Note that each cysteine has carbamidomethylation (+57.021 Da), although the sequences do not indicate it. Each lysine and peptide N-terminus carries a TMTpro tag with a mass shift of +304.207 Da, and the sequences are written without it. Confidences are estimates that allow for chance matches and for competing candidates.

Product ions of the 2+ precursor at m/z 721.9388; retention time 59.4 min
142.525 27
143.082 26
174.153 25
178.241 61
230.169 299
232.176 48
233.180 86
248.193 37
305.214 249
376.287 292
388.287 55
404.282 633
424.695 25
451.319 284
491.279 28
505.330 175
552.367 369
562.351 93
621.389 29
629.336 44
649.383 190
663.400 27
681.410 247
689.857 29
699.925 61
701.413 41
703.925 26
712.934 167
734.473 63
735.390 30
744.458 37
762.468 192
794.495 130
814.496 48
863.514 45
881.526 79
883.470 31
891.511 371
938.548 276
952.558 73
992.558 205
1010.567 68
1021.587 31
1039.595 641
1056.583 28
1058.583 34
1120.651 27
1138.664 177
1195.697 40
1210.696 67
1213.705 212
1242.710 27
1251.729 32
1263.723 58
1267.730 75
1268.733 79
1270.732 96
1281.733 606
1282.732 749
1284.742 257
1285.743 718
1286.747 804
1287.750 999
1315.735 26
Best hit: VTGSLETK, near certain, 99%
Modifications: only the fixed ones
Elemental formula: C51[13C]14H113N11[15N]4O20
Monoisotopic mass: 1441.8637 Da
Precursor error: -0.5 ppm
Bonds covered: 7 of 7
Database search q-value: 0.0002
Organism: Homo sapiens
Order not fixed by the main ion series: none
What each peak is: [(305.21, "whole tag"), (376.29, "a1"), (404.28, "b1"), (451.32, "y1"), (505.33, "b2"), (552.37, "y2"), (562.35, "b3"), (621.39, "a4"), (649.38, "b4"), (663.40, "y3-H2O"), (681.41, "y3"), (712.93, "p-H2O(2+)"), (734.47, "a5"), (744.46, "b5-H2O"), (762.47, "b5"), (794.50, "y4"), (863.51, "y5-H2O"), (881.53, "y5"), (891.51, "b6"), (938.55, "y6"), (992.56, "b7"), (1021.59, "y7-H2O"), (1039.60, "y7")]

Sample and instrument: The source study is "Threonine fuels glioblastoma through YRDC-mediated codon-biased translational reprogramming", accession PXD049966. Source organism: Homo sapiens. Conditions of this sample: strain: GSC456; material: glioblastoma stem cells; health: glioblastoma; fraction: 04. Proteolysis was carried out with trypsin. For these measurements the instrument was Orbitrap Fusion Lumos and fragmentation was done by HCD.